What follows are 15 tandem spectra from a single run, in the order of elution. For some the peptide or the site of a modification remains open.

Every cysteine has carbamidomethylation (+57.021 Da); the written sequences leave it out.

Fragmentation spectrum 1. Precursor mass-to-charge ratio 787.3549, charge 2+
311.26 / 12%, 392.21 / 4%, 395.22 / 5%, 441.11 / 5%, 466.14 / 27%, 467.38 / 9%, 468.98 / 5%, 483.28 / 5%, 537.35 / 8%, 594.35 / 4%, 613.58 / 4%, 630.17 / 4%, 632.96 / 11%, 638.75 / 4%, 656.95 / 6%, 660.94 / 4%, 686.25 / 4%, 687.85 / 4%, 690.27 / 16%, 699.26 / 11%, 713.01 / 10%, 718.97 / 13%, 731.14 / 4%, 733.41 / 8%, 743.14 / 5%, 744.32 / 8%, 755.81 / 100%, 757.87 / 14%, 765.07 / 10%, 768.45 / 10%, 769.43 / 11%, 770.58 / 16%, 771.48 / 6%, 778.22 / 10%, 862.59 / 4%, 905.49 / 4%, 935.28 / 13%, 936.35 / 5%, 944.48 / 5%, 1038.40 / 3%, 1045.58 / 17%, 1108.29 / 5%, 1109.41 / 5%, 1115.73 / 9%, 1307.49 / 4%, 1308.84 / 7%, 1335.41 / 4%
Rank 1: HEQAATHM(+15.99)ADGYAR 0.99
Formula: C64H96N22O23S
Peak assignments:
y3-NH3	392.21
b3	395.22
b4 or y4	466.14
b5	537.35
y13^2	718.97
precursor-H2O^2	778.22
b8-NH3	905.49
y12	1307.49

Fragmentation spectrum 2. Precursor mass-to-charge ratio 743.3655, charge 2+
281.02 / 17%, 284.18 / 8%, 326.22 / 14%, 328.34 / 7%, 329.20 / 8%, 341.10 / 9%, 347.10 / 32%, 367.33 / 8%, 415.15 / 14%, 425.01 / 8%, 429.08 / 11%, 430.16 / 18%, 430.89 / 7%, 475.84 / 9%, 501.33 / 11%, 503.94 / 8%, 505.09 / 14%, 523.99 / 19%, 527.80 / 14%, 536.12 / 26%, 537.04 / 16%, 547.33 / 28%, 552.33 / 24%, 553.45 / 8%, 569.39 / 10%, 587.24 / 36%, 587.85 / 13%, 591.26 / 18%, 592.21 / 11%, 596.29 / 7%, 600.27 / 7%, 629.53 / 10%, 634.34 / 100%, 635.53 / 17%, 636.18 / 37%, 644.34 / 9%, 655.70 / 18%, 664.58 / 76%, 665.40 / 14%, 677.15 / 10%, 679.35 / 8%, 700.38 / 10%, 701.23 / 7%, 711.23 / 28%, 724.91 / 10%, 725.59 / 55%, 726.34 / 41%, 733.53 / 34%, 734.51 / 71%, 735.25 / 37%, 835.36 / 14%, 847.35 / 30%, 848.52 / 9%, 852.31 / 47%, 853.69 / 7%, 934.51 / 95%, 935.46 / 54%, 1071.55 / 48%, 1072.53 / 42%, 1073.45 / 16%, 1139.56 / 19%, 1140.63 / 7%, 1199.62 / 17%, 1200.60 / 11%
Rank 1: SAGAQHSNVSAETAR 0.99
Formula: C58H96N22O24
Peak assignments:
y3-H2O	329.20
y3	347.10
y7^2	367.33
b5	415.15
y5	547.33
b6	552.33
b6 iso1	553.45
y11^2	600.27
y6	634.34
y6 iso1	635.53
y12^2	636.18
y13^2	664.58
y7	733.53
precursor-H2O^2	734.51
b9-NH3	835.36
y8	847.35
y8 iso1	848.52
b9	852.31
y9	934.51
y9 iso1	935.46
y10	1071.55
b12	1139.56
b12 iso1	1140.63
y11	1199.62
y11 iso1	1200.60

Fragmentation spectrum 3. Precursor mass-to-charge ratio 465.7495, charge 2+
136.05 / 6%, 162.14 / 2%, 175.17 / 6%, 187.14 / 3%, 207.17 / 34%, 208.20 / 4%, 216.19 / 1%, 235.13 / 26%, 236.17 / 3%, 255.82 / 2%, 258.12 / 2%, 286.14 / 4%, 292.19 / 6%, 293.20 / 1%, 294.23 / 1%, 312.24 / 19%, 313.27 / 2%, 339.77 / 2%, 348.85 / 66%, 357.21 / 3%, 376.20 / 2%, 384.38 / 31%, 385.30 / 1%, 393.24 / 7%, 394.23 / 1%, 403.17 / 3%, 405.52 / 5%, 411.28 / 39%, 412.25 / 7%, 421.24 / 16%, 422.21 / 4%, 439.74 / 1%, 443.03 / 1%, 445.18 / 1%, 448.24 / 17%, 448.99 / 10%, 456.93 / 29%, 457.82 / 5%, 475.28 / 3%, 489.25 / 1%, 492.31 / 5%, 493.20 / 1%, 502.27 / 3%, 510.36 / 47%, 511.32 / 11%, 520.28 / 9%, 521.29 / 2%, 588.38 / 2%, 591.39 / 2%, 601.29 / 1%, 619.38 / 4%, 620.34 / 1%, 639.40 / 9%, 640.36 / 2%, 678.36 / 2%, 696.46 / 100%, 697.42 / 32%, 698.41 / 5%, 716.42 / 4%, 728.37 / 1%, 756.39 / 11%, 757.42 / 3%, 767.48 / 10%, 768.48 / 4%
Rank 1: YAGEVVHR 0.99
Formula: C41H63N13O12
Peak assignments:
y1	175.17
a2	207.17
b2	235.13
b3	292.19
y2	312.24
y6^2	348.85
y7^2	384.38
b4-H2O	403.17
y3	411.28
y3 iso1	412.25
b4	421.24
b4 iso1	422.21
precursor-H2O^2	456.93
b5-H2O	502.27
y4	510.36
y4 iso1	511.32
b5	520.28
b5 iso1	521.29
a6	591.39
b6	619.38
b6 iso1	620.34
y5	639.40
y5 iso1	640.36
y6-H2O	678.36
y6	696.46
y6 iso1	697.42
b7	756.39
b7 iso1	757.42
y7	767.48
y7 iso1	768.48

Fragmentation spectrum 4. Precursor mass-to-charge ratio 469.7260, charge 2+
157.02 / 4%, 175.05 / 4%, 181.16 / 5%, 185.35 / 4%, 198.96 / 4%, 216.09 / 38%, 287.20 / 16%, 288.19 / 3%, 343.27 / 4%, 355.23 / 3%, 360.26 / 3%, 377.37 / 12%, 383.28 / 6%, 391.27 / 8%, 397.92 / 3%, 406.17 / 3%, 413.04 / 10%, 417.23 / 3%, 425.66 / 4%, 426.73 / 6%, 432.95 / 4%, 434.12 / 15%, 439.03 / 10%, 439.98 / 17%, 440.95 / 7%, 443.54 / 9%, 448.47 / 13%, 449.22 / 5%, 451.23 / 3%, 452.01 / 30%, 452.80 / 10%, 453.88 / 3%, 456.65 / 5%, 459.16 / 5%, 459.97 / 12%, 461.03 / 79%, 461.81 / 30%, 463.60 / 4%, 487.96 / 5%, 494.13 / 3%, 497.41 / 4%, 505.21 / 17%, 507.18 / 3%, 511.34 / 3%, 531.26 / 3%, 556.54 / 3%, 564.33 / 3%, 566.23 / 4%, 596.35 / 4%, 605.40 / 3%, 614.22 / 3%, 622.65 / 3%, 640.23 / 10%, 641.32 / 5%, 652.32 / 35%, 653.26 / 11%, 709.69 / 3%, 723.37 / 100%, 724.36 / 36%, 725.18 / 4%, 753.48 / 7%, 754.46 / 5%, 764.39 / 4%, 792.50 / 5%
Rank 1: SQAFNTDR 0.99
Formula: C38H59N13O15
Peak assignments:
y1	175.05
b2	216.09
b3	287.20
y3	391.27
a4	406.17
b4	434.12
precursor-H2O^2	461.03
y4	505.21
b5-NH3	531.26
y5	652.32
y5 iso1	653.26
y6	723.37
y6 iso1	724.36
b7	764.39

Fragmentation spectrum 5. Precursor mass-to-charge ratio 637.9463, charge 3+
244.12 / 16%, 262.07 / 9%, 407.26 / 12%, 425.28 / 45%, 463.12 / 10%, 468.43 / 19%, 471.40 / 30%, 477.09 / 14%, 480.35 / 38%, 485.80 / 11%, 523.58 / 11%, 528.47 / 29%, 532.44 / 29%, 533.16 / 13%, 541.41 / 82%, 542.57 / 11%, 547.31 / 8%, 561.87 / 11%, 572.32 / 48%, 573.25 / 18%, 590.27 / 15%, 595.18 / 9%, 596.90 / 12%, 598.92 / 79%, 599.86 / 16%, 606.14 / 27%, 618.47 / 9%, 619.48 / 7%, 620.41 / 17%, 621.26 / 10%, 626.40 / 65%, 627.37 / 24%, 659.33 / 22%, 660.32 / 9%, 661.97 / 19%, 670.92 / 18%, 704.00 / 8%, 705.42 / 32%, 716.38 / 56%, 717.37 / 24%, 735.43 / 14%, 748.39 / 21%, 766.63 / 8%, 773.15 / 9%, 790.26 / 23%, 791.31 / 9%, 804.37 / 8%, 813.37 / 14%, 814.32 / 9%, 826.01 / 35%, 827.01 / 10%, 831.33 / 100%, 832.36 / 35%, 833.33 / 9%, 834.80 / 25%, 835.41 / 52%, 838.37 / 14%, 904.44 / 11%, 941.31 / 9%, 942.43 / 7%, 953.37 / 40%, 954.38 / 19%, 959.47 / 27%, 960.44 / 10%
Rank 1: NEDKSDTYQDGSFYSR 0.99
Formula: C80H114N22O33
Peak assignments:
y2	262.07
y3-H2O	407.26
y3	425.28
y8^2	480.35
b9-H2O^2	532.44
b9^2	541.41
y9^2	561.87
y4	572.32
y4 iso1	573.25
b10^2	598.92
y5	659.33
y5 iso1	660.32
b12^2	670.92
y6	716.38
y6 iso1	717.37
b13-H2O^2	735.43
b7	790.26
b7 iso1	791.31
y7-H2O	813.37
b14^2	826.01
y7	831.33
y7 iso1	832.36
y14^2	834.80
b8	953.37
b8 iso1	954.38
y8	959.47
y8 iso1	960.44

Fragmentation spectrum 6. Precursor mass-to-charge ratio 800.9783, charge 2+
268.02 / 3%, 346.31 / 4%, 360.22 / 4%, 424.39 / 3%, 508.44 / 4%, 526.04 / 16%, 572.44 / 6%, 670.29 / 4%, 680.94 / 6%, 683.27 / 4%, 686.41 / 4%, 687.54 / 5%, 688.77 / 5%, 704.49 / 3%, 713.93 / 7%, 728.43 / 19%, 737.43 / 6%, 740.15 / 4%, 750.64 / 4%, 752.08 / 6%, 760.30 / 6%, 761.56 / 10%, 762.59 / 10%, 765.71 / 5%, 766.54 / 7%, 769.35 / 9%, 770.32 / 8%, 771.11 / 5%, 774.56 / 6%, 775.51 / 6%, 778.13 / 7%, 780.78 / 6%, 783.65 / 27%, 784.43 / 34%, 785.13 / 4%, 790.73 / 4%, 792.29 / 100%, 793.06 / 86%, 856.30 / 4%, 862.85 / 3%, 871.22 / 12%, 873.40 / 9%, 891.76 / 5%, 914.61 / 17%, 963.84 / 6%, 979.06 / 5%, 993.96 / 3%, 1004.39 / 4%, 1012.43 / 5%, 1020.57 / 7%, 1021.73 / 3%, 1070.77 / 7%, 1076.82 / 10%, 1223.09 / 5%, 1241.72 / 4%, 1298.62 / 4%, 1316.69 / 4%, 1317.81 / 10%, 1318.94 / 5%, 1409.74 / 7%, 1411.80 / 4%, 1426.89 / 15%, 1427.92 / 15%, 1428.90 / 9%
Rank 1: QRLQAFEGVVIGKR 0.99
Formula: C71H121N23O19
Peak assignments:
b2-NH3	268.02
y3	360.22
b4-H2O	508.44
b4	526.04
y5	572.44
y7	728.43
precursor-H2O^2	792.29
b7-NH3	856.30
b7	873.40
b9-NH3	1012.43
b11	1241.72
y12	1316.69
b13-NH3	1409.74
b13	1426.89
b13 iso1	1427.92

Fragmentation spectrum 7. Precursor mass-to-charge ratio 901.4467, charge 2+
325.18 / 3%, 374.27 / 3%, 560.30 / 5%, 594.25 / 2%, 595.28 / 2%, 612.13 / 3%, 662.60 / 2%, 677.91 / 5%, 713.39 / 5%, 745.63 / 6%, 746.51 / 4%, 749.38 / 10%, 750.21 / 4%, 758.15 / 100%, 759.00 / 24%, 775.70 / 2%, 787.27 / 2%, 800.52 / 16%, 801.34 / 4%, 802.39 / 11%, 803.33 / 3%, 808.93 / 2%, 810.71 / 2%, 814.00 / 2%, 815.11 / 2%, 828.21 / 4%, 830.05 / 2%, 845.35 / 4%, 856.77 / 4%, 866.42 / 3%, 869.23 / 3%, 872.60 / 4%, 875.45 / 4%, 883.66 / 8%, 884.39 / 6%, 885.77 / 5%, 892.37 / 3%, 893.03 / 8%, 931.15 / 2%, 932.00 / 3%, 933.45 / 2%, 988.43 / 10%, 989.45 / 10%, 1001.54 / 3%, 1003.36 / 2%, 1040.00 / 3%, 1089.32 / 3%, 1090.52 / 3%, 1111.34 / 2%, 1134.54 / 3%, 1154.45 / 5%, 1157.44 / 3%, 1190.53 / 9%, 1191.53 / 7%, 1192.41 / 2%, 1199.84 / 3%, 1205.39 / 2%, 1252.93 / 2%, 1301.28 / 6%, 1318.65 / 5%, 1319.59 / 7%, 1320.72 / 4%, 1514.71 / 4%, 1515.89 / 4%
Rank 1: WTPVQTTGEGGQWQAR 0.99
Formula: C79H116N24O25
Peak assignments:
y3	374.27
y4	560.30
b5-H2O	594.25
b6	713.39
y14^2	758.15
y7	802.39
y7 iso1	803.33
y9	988.43
y11	1190.53
y11 iso1	1191.53
y12	1318.65
y14	1514.71
y14 iso1	1515.89

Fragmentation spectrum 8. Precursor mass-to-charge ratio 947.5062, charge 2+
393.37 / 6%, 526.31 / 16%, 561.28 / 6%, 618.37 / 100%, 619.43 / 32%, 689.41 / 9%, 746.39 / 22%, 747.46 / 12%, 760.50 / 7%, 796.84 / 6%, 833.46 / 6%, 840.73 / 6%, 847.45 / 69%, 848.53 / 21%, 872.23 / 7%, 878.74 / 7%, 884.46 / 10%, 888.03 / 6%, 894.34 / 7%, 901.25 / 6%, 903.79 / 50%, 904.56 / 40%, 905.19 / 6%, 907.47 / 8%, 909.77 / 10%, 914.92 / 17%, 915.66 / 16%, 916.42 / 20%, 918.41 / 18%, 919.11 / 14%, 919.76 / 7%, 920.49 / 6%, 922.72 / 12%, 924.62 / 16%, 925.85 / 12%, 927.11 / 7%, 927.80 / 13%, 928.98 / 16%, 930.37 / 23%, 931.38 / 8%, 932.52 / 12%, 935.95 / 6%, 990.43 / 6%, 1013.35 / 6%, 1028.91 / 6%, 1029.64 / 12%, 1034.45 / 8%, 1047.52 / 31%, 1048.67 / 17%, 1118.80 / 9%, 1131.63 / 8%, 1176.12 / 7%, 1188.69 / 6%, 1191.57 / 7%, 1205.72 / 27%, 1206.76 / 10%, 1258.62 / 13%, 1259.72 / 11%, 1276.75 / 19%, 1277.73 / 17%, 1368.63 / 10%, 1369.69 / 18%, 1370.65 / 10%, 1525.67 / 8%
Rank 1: VQAAGVYSATVTQPQAFR 0.99
Formula: C84H132N24O26
Peak assignments:
y3	393.37
b6	526.31
y5	618.37
y5 iso1	619.43
b7	689.41
y6	746.39
y6 iso1	747.46
y7 or b9	847.45
a10	920.49
b11-H2O or y9-H2O	1029.64
y9	1047.52
y9 iso1	1048.67
b12-NH3	1131.63
y11-NH3	1188.69
y11	1205.72
y11 iso1	1206.76
b13-H2O	1258.62
b13-H2O iso1	1259.72
b13	1276.75
b13 iso1	1277.73
y12	1368.63

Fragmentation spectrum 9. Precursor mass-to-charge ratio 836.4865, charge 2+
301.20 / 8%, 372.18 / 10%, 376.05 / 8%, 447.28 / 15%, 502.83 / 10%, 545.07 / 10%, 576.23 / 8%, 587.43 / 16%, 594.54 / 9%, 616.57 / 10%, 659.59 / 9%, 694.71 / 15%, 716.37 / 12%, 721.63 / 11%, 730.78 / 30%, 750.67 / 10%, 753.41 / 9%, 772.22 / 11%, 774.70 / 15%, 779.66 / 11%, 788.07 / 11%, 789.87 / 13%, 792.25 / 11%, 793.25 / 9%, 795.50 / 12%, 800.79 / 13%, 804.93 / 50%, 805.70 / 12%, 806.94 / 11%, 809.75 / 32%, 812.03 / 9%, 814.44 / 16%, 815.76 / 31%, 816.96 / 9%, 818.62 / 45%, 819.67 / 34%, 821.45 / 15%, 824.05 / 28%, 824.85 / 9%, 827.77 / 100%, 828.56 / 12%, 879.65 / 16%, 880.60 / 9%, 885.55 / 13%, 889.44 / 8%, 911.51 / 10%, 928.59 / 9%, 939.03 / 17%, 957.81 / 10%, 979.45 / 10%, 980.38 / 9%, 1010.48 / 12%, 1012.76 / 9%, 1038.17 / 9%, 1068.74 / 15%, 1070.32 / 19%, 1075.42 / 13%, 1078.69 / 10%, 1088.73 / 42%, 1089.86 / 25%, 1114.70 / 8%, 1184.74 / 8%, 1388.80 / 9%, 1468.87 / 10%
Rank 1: VLAAGGDPAKVVFSGVGK 0.99
Formula: C76H126N20O22
Peak assignments:
y5	447.28
y11^2	545.07
y6-H2O	576.23
y6	594.54
y14^2	659.59
y8	792.25
precursor-H2O^2	827.77
b11	979.45
b12	1078.69
y11	1088.73
y11 iso1	1089.86
y15	1388.80
b16	1468.87

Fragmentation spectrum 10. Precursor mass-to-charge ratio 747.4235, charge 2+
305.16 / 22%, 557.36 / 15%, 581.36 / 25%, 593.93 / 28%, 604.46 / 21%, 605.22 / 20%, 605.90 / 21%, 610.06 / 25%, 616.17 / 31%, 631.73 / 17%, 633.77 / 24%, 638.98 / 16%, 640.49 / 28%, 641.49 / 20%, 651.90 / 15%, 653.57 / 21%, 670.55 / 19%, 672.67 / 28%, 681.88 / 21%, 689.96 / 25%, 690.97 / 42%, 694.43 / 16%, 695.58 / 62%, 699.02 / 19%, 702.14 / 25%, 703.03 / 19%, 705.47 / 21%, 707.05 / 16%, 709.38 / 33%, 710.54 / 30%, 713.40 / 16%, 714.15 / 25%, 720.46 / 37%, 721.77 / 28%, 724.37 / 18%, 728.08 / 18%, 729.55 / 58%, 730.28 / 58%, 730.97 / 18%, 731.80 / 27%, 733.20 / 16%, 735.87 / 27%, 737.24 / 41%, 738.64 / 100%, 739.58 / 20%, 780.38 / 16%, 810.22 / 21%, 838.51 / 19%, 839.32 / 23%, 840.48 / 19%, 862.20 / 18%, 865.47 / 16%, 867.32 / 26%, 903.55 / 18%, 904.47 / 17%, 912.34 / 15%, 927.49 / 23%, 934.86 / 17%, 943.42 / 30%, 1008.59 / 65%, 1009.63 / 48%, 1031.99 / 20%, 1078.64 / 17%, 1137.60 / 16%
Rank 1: LTAAEGLEKYLGTK 0.50; else ITAAEGLEKYLGTK 0.50
I/L variants: identical fragment masses.
Peak assignments, assuming the first:
y3	305.16
y5	581.36
y12^2	640.49
y13^2	690.97
y6	709.38
precursor-H2O^2	738.64
y7	838.51
y9	1008.59
y9 iso1	1009.63
y10	1137.60

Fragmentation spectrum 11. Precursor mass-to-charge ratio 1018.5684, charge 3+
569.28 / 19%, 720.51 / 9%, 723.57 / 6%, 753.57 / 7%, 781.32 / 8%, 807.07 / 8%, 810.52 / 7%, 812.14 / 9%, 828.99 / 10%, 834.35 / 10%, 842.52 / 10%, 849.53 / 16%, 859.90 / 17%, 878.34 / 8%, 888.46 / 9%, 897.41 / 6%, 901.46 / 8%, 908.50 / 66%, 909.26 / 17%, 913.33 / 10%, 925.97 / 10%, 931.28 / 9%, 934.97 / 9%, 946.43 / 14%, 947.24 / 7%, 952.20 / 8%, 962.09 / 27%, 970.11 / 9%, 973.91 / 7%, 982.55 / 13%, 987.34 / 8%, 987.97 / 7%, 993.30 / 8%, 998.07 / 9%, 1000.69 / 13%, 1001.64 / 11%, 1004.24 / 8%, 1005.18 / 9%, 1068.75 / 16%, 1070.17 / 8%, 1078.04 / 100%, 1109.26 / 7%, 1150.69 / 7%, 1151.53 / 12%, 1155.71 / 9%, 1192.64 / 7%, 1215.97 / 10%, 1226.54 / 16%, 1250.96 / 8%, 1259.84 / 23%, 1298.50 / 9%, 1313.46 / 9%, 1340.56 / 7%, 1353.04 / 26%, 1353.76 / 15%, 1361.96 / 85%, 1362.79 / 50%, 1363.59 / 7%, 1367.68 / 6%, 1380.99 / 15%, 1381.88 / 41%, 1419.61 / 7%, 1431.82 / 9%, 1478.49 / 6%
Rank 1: AFLPGSLVDVRPVRDTTHLEGKELEFK 0.90
Formula: C138H221N37O41
Peak assignments:
b15^2	812.14
y15^2	901.46
y24^3	908.50
b17^2	913.33
b26^3	970.11
y18-H2O^2	1068.75
y18^2	1078.04
b11	1155.71
b23^2	1259.84
y23^2	1313.46
y24^2	1361.96
b25^2	1380.99
y12	1431.82

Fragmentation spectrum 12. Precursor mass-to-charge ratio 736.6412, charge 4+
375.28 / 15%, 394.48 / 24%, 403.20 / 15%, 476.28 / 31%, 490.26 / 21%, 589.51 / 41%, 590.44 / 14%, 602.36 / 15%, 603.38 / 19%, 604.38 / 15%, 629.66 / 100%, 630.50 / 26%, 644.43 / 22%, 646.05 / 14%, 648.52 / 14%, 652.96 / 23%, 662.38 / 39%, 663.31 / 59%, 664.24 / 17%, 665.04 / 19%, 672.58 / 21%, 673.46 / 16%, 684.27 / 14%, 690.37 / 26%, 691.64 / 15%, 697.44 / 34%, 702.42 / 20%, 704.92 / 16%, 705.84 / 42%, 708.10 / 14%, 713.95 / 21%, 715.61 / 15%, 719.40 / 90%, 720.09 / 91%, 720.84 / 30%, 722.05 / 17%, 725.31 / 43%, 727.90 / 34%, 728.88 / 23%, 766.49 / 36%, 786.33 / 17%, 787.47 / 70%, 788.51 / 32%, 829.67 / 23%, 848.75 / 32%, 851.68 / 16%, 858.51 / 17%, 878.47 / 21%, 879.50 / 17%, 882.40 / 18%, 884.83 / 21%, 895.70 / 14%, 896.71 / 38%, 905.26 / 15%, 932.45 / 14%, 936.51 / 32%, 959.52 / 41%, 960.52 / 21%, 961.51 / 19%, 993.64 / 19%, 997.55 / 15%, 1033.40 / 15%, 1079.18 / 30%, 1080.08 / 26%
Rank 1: AWHDSSETVKKLQFPMVGDPTLTISR 0.90
Formula: C131H207N35O40S
Peak assignments:
y3	375.28
y7^2	394.48
y4	476.28
y5	589.51
y5 iso1	590.44
b16^3	629.66
b17^3	662.38
b6	684.27
y6	690.37
y7	787.47
y7 iso1	788.51
y9	959.52
y9 iso1	960.52
b19^2	1079.18

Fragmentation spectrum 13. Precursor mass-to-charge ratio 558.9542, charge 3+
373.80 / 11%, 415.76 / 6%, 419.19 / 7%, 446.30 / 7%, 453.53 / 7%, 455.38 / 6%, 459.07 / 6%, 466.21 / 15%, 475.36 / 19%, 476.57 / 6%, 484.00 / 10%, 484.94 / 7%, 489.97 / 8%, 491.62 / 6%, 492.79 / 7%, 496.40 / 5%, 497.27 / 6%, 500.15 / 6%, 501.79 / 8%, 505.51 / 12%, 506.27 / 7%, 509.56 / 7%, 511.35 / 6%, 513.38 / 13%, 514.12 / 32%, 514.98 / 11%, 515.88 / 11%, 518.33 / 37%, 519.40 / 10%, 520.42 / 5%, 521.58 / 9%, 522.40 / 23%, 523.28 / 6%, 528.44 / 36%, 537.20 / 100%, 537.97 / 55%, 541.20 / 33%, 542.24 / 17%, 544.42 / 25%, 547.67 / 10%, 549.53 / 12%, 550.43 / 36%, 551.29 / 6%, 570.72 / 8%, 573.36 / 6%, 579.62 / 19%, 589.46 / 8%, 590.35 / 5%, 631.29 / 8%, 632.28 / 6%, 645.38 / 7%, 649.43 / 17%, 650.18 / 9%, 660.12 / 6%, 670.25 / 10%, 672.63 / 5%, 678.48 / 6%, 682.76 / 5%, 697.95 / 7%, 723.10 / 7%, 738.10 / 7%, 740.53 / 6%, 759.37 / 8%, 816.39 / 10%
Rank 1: QGGQFMPLGQIVDER 0.90
Formula: C72H115N21O23S
Peak assignments:
b7^2	373.80
y3	419.19
y9^2	514.12
y4 or b5	518.33
y10^2 or b11^2	579.62
y5 or b6-H2O	631.29
b6	649.43
y6	759.37
y7	816.39

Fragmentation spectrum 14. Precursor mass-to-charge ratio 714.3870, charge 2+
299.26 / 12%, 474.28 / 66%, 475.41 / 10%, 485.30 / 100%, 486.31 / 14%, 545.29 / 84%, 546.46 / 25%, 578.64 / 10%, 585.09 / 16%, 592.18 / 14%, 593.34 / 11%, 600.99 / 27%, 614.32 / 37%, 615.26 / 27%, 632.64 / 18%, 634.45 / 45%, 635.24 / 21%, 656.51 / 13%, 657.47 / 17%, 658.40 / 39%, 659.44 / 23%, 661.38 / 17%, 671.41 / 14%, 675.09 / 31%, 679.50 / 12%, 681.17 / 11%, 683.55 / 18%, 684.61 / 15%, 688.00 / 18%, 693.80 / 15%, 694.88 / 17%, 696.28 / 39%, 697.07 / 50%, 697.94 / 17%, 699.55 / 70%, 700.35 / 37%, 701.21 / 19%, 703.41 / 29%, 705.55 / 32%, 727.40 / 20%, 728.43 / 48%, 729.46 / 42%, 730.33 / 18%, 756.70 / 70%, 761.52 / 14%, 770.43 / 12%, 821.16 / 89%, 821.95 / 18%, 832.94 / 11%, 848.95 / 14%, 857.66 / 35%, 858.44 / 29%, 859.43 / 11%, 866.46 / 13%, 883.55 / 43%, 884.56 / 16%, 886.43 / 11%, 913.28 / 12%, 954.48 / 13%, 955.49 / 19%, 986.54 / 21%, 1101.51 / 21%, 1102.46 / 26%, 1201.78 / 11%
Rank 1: GGLVDEQALADALR 0.99
Formula: C60H102N18O22
Peak assignments:
a4	299.26
y4	474.28
y4 iso1	475.41
y5	545.29
y5 iso1	546.46
y11^2	600.99
y12^2	657.47
y6	658.40
a7	671.41
precursor-H2O^2	705.55
y7	729.46
y7 iso1	730.33
b8	770.43
y8	857.66
b9-NH3	866.46
b9	883.55
b9 iso1	884.56
b10	954.48
y9	986.54
y10	1101.51

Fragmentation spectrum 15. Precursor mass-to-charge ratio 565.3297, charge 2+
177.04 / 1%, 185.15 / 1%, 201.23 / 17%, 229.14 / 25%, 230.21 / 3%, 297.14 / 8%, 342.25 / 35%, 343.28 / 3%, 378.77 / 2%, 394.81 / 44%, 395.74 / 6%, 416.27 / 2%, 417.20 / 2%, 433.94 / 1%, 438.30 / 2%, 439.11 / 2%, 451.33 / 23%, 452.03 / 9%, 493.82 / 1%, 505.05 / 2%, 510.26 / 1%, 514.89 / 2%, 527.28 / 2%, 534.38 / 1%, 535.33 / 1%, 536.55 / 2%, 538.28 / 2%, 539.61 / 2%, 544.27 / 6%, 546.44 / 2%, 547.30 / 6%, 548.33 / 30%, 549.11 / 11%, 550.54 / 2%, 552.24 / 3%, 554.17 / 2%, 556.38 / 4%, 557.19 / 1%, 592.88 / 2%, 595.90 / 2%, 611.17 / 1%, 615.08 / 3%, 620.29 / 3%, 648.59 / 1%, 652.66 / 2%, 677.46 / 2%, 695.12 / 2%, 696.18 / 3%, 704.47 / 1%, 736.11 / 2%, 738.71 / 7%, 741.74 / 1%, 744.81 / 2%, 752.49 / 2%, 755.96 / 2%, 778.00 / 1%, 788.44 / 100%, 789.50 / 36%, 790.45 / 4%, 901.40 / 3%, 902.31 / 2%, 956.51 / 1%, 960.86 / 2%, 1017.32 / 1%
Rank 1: DLLPFQQLR 0.98
Formula: C52H84N14O14
Peak assignments:
a2	201.23
b2	229.14
b3	342.25
y6^2	394.81
y7^2	451.33
y4	544.27
precursor-H2O^2	556.38
y6	788.44
y6 iso1	789.50
y7	901.40
y7 iso1	902.31

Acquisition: Label-free quantitative proteomics of the free-living diazotroph Azotobacter chroococcum grown under nitrogen-fixing (diazotrophic) and/or phosphorus-mobilizing conditions. Cells were sampled at matched growth and consumption rates to compare proteome changes between conditions. The dataset was later reanalysed to test how statistical methods affect functional enrichment. The sample: organism: Azotobacter chroococcum; strain: NCIMB 8003; material: cells. The peptides result from digestion with trypsin. Spectra from Orbitrap Fusion, fragmentation method CID. Fragment m/z values are accurate only to about 0.5.